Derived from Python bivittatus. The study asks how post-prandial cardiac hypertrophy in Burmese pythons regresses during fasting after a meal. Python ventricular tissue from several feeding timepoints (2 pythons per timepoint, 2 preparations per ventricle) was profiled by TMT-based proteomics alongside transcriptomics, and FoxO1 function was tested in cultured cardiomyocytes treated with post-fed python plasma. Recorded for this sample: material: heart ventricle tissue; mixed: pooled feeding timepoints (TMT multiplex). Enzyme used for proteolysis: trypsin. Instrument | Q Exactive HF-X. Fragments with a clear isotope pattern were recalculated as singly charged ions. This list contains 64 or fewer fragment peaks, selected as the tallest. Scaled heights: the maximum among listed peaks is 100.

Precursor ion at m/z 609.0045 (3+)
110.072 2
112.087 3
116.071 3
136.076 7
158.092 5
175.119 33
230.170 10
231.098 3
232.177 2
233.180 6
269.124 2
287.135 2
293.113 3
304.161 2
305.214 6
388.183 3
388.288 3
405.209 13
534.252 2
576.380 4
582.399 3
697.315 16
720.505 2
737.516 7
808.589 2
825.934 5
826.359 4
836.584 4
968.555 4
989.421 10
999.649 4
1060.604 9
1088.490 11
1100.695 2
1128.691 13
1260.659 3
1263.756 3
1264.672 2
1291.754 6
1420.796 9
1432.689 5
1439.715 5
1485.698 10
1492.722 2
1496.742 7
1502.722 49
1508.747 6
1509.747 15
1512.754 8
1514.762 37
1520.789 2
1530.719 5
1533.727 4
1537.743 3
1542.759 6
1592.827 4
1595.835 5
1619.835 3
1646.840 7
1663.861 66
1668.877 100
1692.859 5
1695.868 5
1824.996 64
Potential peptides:
  [TMTpro]-K[TMTpro]VYEYETER, very high, 99%
PTMs: a TMTpro tag on the N-terminus and a TMTpro tag on K1
Precursor error: +0.1 ppm
Cleavages seen: 8 of 8
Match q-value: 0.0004
Species: Python bivittatus
Precursor neutral mass: 1823.992 Da
Marked peaks:
110.072 2 ?
112.087 3 imm. R-17
116.071 3 ?
136.076 7 imm. Y
158.092 5 y1-17
175.119 33 y1
230.170 10 ?
231.098 3 ?
232.177 2 ?
233.180 6 ?
269.124 2 ?
287.135 2 y2-17
293.113 3 ?
304.161 2 y2
305.214 6 whole tag
388.183 3 y3-17
388.288 3 ?
405.209 13 y3
534.252 2 y4
576.380 4 ?
582.399 3 ?
697.315 16 y5
720.505 2 ?
737.516 7 b1
808.589 2 a2
825.934 5 ?
826.359 4 y6
836.584 4 b2
968.555 4 ?
989.421 10 y7
999.649 4 b3
1060.604 9 ?
1088.490 11 y8
1100.695 2 a4
1128.691 13 b4
1260.659 3 ?
1263.756 3 a5
1264.672 2 ?
1291.754 6 b5
1420.796 9 b6
1432.689 5 ?
1439.715 5 ?
1485.698 10 ?
1492.722 2 ?
1496.742 7 ?
1502.722 49 ?
1508.747 6 ?
1509.747 15 ?
1512.754 8 ?
1514.762 37 ?
1520.789 2 ?
1530.719 5 ?
1533.727 4 ?
1537.743 3 ?
1542.759 6 ?
1592.827 4 ?
1595.835 5 ?
1619.835 3 ?
1646.840 7 ?
1663.861 66 ?
1668.877 100 ?
1692.859 5 ?
1695.868 5 ?
1824.996 64 prec